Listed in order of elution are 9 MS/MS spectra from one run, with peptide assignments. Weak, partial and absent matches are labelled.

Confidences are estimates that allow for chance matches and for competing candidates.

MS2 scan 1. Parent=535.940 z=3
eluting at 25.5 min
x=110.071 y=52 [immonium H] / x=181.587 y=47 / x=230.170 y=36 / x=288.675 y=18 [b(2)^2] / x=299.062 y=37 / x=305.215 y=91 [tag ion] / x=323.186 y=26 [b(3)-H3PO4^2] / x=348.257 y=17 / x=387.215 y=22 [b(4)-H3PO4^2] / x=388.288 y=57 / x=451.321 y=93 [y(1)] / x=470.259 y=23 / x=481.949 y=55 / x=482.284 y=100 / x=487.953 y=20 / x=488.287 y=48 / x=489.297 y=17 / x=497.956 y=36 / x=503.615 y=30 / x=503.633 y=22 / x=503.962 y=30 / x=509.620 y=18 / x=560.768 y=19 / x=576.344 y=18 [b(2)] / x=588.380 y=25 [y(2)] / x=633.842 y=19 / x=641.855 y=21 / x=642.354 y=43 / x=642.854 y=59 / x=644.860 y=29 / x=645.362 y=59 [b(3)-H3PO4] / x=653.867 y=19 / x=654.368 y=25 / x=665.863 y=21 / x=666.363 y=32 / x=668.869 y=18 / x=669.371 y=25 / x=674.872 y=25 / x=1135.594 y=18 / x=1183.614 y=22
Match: [TMTpro]-RDS[Phospho]QM[Oxidation]HK[TMTpro] (confidence 0.99)

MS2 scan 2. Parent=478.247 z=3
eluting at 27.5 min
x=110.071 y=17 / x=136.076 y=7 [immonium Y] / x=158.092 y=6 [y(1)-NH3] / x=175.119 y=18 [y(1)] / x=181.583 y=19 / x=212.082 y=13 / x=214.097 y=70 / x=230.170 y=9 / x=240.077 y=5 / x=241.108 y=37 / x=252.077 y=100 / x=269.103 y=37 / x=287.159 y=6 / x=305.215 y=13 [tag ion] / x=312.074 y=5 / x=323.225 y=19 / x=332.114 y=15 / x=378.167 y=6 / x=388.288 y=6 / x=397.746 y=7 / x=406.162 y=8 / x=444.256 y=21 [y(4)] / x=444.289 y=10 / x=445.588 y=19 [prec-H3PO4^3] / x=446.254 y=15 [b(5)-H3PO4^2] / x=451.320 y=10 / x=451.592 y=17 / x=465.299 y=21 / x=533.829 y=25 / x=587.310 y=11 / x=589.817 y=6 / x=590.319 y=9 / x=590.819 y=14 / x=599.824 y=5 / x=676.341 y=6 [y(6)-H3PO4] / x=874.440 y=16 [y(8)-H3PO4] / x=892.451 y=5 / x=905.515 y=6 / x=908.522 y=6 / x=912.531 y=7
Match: [TMTpro]-RPTYS[Phospho]PTAR (confidence 0.98)

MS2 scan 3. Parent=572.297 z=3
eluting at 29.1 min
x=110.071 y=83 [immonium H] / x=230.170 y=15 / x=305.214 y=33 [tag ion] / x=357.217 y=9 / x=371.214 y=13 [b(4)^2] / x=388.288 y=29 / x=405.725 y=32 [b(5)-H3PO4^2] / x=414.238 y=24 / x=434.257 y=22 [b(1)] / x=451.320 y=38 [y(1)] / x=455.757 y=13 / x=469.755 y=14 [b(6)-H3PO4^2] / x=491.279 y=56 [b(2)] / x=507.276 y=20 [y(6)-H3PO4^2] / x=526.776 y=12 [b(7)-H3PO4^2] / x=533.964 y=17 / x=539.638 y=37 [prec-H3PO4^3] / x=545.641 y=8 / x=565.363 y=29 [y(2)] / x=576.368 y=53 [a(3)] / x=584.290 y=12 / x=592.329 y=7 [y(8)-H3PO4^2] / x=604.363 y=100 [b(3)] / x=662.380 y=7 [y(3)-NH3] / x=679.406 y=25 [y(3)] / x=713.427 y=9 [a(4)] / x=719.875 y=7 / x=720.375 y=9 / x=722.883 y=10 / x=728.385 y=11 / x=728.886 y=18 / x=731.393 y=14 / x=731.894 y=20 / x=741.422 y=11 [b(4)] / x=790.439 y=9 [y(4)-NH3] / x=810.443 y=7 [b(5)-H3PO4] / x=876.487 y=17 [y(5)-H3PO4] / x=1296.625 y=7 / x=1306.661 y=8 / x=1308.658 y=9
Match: [TMTpro]-EGLHS[Phospho]QNNK[TMTpro] (confidence 0.99)

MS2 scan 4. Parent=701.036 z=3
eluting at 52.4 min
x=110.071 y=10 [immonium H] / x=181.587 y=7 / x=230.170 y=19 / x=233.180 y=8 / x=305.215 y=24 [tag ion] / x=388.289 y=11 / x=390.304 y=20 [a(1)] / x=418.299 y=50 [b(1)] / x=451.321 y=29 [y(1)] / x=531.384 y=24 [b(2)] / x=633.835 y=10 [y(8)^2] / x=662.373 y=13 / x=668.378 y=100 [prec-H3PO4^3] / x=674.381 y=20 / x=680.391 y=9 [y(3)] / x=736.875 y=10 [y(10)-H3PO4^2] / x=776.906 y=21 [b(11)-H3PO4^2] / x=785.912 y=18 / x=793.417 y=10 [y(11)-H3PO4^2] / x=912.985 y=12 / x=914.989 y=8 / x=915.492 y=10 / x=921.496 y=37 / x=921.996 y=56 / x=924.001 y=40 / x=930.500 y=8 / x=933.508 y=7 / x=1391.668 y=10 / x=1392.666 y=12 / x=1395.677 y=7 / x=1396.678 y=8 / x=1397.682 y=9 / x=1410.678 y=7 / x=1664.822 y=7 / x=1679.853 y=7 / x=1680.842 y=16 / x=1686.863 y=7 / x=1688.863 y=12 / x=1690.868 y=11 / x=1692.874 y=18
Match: [TMTpro]-IIHS[Phospho]AREETNDK[TMTpro] (confidence 0.75); else [TMTpro]-IIHSAREET[Phospho]NDK[TMTpro] (confidence 0.15)
The doubt is over which residue is modified.

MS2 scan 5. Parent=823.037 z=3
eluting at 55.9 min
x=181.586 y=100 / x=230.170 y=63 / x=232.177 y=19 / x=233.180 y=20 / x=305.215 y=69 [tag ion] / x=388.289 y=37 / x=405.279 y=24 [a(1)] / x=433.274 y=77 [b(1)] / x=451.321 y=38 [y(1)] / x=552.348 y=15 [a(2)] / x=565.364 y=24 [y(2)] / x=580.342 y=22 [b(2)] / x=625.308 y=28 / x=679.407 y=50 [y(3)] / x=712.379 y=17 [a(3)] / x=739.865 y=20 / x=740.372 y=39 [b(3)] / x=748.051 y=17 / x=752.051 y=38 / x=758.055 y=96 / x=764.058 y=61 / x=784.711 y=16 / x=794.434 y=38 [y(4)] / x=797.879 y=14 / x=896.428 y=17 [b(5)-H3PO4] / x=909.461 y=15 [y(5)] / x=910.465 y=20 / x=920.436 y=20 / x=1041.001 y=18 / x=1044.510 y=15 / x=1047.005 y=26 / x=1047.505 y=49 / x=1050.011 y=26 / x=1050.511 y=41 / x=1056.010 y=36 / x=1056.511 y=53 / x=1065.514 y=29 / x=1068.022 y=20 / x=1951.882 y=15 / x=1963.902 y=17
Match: [TMTpro]-QFC[Carbamidomethyl]SS[Phospho]NRT[Phospho]IDDNNK[TMTpro] (confidence 0.50); else [TMTpro]-QFC[Carbamidomethyl]S[Phospho]SNRT[Phospho]IDDNNK[TMTpro] (confidence 0.30); else [TMTpro]-QFC[Carbamidomethyl]S[Phospho]S[Phospho]NRTIDDNNK[TMTpro] (confidence 0.15)
The doubt is over which residue is modified.

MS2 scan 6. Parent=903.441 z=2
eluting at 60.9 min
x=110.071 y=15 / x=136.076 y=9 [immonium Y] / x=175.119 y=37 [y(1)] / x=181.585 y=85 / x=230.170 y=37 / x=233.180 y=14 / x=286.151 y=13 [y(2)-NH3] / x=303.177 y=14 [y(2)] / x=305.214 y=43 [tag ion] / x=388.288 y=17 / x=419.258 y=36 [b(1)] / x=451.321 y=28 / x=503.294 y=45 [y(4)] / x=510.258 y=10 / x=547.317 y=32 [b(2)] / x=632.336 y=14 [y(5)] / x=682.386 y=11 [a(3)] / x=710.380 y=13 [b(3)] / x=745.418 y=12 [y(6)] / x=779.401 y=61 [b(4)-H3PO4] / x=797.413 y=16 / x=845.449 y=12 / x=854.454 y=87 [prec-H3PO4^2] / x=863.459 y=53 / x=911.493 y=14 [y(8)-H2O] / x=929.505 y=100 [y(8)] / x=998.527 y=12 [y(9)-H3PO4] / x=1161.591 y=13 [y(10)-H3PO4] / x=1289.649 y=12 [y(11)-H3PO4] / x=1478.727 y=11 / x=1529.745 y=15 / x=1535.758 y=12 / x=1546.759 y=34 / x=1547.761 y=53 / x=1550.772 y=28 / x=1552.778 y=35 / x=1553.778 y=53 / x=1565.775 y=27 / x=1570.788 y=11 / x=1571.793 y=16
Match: [TMTpro]-NQYS[Phospho]PSLETVQR (confidence 0.80); else [TMTpro]-NQYSPS[Phospho]LETVQR (confidence 0.15)
The doubt is over which residue is modified.

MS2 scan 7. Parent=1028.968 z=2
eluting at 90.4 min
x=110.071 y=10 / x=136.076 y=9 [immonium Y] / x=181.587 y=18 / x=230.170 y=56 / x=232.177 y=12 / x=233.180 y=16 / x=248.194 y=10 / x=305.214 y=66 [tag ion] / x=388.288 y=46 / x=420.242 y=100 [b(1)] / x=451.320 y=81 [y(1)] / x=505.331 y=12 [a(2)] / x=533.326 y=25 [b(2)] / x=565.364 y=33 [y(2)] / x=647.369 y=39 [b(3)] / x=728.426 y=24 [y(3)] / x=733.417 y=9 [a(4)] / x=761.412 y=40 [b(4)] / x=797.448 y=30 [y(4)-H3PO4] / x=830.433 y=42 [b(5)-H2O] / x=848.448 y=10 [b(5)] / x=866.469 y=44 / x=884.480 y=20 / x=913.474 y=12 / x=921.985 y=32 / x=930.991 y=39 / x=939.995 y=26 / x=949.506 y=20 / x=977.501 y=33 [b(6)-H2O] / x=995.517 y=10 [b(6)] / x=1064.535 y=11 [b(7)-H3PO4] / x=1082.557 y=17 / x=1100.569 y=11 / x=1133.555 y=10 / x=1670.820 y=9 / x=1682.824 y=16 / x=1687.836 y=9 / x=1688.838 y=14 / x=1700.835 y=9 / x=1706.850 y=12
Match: [TMTpro]-DLNNSFS[Phospho]S[Phospho]YNK[TMTpro] (confidence 0.70); else [TMTpro]-DLNNS[Phospho]FSS[Phospho]YNK[TMTpro] (confidence 0.25)
The doubt is over which residue is modified.

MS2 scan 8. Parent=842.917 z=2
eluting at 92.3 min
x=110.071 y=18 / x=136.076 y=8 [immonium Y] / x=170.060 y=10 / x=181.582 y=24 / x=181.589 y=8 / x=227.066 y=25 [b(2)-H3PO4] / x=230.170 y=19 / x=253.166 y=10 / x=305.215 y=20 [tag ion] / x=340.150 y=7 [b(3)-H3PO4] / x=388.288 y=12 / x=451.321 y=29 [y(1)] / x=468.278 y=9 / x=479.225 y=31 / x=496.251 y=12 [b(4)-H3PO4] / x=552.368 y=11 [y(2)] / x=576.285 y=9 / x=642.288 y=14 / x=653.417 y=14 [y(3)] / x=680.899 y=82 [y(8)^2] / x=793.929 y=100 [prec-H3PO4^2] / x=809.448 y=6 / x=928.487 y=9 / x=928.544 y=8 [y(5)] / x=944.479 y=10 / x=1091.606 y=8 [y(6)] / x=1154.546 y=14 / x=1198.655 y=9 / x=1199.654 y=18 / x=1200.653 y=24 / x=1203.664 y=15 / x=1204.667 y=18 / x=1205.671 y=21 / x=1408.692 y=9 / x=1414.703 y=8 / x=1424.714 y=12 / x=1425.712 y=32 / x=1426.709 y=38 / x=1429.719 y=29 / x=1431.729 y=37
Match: [Acetyl]-S[Phospho]DLRYFQTTK[TMTpro] (confidence 0.99)

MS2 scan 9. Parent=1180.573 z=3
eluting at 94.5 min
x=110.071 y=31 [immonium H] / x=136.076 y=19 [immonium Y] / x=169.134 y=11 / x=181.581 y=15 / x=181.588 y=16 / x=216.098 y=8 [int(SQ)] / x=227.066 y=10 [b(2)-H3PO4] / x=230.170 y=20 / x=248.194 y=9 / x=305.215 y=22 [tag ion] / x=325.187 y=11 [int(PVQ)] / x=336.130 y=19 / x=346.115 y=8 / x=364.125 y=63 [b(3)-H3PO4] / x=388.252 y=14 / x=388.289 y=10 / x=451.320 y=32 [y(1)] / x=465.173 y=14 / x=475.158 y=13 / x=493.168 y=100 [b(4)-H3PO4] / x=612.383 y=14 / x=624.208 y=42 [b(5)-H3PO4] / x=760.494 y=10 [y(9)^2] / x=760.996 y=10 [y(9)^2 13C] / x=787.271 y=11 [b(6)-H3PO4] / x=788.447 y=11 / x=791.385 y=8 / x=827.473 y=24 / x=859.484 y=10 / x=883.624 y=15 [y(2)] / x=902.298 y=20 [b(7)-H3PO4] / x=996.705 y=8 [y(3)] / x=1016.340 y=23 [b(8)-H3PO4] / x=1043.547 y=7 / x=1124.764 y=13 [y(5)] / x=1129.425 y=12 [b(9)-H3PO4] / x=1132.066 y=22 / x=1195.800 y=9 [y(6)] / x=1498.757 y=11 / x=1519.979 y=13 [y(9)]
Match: [Acetyl]-S[Phospho]DHEMYDNIDAGASQTYPVQAGAIK[TMTpro]K[TMTpro] (confidence 0.99)

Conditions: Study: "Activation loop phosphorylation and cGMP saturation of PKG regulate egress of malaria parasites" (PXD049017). Origin (species): Plasmodium falciparum 3D7. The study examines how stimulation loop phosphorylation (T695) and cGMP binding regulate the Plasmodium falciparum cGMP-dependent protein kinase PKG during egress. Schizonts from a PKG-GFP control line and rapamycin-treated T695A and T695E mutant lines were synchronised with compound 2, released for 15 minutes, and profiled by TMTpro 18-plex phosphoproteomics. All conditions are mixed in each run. Conditions of this sample: strain: 3D7; material: schizonts; treatment: compound 2 for 2 h then washout for 15 min; extract: phosphopeptides (SMOAC TiO2 and Fe-NTA), high pH reversed-phase fraction; tmt mix: PKG-GFP control, pkg T695A and pkg T695E lines (rapamycin treated), 3 biological x 2 technical replicates; fraction: 4. Proteolysis: trypsin. These are HCD spectra acquired on Orbitrap Eclipse.